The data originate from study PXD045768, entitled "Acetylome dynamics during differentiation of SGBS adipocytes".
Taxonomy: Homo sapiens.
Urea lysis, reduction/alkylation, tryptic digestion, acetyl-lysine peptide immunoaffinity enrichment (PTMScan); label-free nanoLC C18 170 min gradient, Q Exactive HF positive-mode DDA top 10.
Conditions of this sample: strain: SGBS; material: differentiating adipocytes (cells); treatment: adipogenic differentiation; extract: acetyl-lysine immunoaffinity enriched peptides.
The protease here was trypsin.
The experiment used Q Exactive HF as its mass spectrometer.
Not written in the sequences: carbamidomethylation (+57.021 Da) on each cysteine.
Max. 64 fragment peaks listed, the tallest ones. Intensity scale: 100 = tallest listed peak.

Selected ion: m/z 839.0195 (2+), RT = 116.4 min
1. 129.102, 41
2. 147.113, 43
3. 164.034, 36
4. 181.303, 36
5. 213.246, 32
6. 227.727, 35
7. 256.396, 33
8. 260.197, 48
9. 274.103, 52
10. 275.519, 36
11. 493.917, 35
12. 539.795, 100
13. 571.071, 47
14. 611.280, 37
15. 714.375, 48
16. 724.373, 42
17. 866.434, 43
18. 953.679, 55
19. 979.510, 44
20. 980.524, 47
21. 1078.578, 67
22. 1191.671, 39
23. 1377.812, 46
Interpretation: TGDLSHLAAIVILLLK
Confidence: 0.99
Modifications: none
Calculated mass: 1676.0236 Da
Precursor mass error: +0.5 ppm
Explained intensity: 59%
Protein: ER lumen protein-retaining receptor 2 (KDELR2, P33947)
Taxon: Homo sapiens
Precursor neutral mass: 1676.024 Da
Peptide ends: one end was not made by the enzyme
Residues whose order the peaks leave open: T1-D3, L4-H6
Marked peaks:
147.11	y1
260.20	y2
953.68	y9
274.10	b3
611.28	b6
724.37	b7
866.43	b9
979.51	b10
1078.58	b11
539.80	b11(2+)
1191.67	b12
129.10	y1-18